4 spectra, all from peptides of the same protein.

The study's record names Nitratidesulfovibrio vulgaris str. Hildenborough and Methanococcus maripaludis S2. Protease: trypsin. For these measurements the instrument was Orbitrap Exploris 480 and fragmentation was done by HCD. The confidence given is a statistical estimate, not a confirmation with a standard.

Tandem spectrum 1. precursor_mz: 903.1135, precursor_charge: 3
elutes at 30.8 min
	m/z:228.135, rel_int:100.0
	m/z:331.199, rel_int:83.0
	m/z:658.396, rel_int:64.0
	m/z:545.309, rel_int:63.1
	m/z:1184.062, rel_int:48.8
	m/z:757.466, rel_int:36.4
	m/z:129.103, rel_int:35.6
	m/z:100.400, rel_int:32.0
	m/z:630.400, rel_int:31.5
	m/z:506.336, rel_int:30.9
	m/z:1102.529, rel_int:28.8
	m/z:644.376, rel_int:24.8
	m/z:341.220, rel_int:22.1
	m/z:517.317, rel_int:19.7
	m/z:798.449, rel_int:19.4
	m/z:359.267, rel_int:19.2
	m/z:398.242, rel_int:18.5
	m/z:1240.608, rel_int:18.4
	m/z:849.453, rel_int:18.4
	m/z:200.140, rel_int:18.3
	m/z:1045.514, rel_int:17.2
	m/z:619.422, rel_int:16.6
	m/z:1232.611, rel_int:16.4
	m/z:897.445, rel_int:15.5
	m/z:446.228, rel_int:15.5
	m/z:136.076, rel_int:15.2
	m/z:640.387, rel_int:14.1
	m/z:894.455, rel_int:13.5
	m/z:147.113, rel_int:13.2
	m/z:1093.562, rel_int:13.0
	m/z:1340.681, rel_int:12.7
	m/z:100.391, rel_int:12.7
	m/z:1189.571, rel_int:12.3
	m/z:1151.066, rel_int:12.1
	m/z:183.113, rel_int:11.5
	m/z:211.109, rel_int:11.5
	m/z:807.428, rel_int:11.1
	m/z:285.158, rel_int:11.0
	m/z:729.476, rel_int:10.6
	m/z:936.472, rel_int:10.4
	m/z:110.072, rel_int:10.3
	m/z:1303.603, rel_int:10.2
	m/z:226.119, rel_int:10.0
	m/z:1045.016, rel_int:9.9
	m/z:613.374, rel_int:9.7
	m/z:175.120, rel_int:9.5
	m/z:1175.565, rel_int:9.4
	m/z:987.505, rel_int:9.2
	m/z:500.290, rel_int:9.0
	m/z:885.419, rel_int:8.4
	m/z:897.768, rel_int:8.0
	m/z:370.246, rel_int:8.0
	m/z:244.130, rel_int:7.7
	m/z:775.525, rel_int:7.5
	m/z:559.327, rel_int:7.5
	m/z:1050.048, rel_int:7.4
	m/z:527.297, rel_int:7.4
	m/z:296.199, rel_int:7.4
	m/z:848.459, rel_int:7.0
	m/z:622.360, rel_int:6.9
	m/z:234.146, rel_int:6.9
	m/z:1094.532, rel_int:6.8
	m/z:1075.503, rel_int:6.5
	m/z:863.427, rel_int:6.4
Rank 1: LNIYDDYDNKIFEKEYVVDPSK
Match probability: 0.99
Other possibilities: none in contention
Explained peaks: 228.135 b2 | 331.199 y3 | 1184.062 y19(2+) | 129.103 y1-H2O | 1102.529 y18(2+) | 341.220 b3 | 1240.608 y20(2+) | 200.140 a2 | 1045.514 y17(2+) M+1 | 897.445 prec-NH3(3+) | 446.228 y4 | 136.076 imm(Y) | 147.113 y1 | 1340.681 y11 | 211.109 b2-NH3 | 807.428 y7 | 936.472 y8 | 1045.016 y17(2+) | 987.505 y16(2+) | 848.459 y14(2+) | 234.146 y2

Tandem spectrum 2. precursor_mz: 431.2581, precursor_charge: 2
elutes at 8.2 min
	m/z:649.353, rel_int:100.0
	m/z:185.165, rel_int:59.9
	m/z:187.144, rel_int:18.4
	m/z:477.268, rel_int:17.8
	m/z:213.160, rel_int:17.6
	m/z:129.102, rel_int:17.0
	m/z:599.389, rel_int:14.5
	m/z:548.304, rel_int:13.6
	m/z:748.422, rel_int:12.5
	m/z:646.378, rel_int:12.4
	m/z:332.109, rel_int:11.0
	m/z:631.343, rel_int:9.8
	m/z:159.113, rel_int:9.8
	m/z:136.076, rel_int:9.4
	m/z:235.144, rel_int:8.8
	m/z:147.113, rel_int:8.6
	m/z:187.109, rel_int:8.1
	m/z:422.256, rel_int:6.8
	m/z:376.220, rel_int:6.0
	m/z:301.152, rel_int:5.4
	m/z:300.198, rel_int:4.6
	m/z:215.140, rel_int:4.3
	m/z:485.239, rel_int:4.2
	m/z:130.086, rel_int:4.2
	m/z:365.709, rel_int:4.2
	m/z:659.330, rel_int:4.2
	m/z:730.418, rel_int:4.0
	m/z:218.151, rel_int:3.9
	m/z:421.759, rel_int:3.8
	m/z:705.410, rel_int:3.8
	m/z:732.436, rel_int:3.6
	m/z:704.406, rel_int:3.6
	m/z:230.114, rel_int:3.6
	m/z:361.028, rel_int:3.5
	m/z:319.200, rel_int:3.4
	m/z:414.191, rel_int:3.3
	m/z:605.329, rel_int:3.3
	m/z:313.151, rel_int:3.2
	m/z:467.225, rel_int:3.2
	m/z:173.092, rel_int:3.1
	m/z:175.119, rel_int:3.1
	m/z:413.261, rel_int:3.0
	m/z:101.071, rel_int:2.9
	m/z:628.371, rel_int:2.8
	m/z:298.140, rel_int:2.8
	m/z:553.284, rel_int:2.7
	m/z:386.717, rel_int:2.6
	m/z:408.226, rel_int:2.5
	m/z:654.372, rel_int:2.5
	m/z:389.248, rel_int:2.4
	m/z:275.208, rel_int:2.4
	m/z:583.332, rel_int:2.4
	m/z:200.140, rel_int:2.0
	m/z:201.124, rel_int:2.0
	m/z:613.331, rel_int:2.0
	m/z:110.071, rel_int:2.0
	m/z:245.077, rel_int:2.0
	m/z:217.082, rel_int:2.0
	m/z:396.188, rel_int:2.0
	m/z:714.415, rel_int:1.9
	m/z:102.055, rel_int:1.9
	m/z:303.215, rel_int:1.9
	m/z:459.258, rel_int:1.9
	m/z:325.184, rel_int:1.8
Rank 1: LVTATGTAK
Match probability: 0.99
Other possibilities: none in contention
Explained peaks: 649.353 y7 | 185.165 a2 | 477.268 y5 | 213.160 b2 | 129.102 y1-H2O | 548.304 y6 | 748.422 y8 | 631.343 y7-H2O | 147.113 y1 | 376.220 y4 | 130.086 y1-NH3 | 365.709 y8-H2O(2+) | 730.418 y8-H2O | 218.151 y2 | 230.114 internal ATG | 319.200 y3 | 173.092 internal TA | 200.140 y2-H2O | 201.124 y2-NH3 | 459.258 y5-H2O | 325.184 y7(2+)

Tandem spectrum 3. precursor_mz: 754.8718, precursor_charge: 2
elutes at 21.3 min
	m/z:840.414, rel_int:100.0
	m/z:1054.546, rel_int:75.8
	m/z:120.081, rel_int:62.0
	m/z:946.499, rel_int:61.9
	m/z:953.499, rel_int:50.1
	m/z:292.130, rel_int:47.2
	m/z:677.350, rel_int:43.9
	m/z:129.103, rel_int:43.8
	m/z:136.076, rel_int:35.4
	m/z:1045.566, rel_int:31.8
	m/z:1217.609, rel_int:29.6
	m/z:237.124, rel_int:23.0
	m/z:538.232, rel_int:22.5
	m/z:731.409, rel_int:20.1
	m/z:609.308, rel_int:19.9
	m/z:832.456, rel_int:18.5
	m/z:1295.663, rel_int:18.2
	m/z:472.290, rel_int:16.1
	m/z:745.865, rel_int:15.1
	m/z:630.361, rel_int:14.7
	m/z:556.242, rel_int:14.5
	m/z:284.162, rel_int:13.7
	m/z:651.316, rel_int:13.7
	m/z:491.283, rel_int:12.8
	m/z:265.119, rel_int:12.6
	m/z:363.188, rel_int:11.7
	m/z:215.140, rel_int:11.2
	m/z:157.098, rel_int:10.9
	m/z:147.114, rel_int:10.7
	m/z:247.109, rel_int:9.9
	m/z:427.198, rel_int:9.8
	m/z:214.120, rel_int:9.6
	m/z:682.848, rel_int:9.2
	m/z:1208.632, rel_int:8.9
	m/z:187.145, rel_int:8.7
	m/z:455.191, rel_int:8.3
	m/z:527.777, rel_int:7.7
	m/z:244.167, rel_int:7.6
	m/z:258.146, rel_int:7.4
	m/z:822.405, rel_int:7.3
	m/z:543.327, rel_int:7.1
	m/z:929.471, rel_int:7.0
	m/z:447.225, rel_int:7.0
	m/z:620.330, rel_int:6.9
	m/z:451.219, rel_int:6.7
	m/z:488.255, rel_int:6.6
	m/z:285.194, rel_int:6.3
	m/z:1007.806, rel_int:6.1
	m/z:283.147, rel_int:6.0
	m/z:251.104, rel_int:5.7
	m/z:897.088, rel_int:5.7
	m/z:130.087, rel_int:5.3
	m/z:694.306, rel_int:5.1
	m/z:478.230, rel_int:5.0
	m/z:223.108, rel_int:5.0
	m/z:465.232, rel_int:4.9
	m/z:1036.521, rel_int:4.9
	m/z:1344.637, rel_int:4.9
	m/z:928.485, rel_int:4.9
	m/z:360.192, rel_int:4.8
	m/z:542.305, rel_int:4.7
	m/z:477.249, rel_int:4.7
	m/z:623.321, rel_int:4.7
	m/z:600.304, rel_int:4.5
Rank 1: SGFYTIYGEKSEK
Match probability: 0.99
Other possibilities: none in contention
Explained peaks: 840.414 y7 | 1054.546 y9 | 120.081 imm(F) | 953.499 y8 | 292.130 b3 | 677.350 y6 | 129.103 y1-H2O | 136.076 imm(Y) | 1217.609 y10 | 237.124 internal YT-CO | 538.232 b5-H2O | 609.308 y10(2+) | 745.865 prec-H2O(2+) | 556.242 b5 | 651.316 b6-H2O | 491.283 y4 | 265.119 internal YT | 363.188 y3 | 147.114 y1 | 247.109 internal YT-H2O | 427.198 a4 | 682.848 y11(2+) | 455.191 b4 | 527.777 y9(2+) | 258.146 y2-H2O | 822.405 y7-H2O | 620.330 y5 | 130.087 y1-NH3 | 478.230 internal YGEK | 477.249 y8(2+) | 600.304 y10-H2O(2+)
Probably mixed in: ITSYVNTTSAPSIR [z=2] - 215.140 b2 | 472.290 y4 | 543.327 y5 | 630.361 y6 | 731.409 y7 | 832.456 y8 | 946.499 y9 | 1045.566 y10 | 1208.632 y11 | 1295.663 y12

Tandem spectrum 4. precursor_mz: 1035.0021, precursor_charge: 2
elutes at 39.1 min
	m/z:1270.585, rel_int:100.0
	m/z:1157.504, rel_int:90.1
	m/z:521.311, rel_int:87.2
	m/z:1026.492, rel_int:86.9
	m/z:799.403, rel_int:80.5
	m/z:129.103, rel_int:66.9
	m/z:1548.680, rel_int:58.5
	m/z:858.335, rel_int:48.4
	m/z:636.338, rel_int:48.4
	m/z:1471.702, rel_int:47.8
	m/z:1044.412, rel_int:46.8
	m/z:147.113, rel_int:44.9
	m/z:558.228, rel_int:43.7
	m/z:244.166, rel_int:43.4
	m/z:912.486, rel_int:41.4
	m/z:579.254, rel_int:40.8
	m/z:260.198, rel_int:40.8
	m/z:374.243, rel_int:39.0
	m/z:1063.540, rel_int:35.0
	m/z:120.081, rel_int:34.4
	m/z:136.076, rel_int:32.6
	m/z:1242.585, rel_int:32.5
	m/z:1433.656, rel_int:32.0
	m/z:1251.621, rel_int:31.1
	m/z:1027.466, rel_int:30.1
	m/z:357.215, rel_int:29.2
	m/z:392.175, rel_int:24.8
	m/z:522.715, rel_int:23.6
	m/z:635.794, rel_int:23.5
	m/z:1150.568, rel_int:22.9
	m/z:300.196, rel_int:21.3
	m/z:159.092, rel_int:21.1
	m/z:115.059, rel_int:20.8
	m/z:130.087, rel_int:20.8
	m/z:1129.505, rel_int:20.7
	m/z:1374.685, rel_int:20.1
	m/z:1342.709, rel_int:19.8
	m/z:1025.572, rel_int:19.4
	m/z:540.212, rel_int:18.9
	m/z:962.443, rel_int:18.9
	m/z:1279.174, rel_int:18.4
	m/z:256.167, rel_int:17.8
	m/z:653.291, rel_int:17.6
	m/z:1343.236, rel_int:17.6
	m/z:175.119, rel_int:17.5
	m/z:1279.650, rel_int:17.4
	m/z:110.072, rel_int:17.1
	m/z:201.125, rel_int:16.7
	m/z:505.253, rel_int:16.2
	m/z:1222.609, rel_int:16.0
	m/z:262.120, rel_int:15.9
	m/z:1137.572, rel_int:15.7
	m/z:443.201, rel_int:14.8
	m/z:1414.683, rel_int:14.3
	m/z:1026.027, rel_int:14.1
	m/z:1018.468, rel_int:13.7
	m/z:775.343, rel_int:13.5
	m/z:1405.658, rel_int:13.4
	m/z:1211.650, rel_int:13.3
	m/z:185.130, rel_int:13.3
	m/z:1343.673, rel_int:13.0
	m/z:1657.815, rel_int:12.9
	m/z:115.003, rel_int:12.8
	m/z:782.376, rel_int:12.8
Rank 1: NGRDDNGEWLIYDFNLK
Match probability: 0.99
Other possibilities: none in contention
Explained peaks: 1270.585 b11 | 1157.504 b10 | 521.311 y4 | 799.403 y6 | 129.103 y1-H2O | 1548.680 b13 | 858.335 b8 | 636.338 y5 | 1044.412 b9 | 147.113 y1 | 558.228 b5 | 912.486 y7 | 579.254 b10(2+) | 260.198 y2 | 374.243 y3 | 120.081 imm(F) | 136.076 imm(Y) | 1242.585 a11 | 1433.656 b12 | 357.215 y3-NH3 | 522.715 b9(2+) | 635.794 b11(2+) | 159.092 imm(W) | 130.087 y1-NH3 | 1129.505 a10 | 1025.572 y8 | 540.212 internal YDFN | 262.120 internal FN | 443.201 b4 | 1405.658 a12 | 1211.650 y9 | 782.376 y6-NH3
Probably mixed in: SLVLSVGYTSPAYAAAASWR [z=2] - 175.119 y1 | 201.125 b2 | 300.196 b3 | 1063.540 y10 | 1150.568 y11 | 1251.621 y12 | 1414.683 y13 | 1471.702 y14

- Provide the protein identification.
  Conserved hypothetical archaeal protein (MMP0344, Q6M0C7, Methanococcus maripaludis).

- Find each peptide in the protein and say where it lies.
  LVTATGTAK (74-82), LNIYDDYDNKIFEKEYVVDPSK (83-104), SGFYTIYGEKSEK (190-202), NGRDDNGEWLIYDFNLK (277-293).

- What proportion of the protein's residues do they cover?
  Of the 293 residues in the protein, the peptides cover 61, or 21%.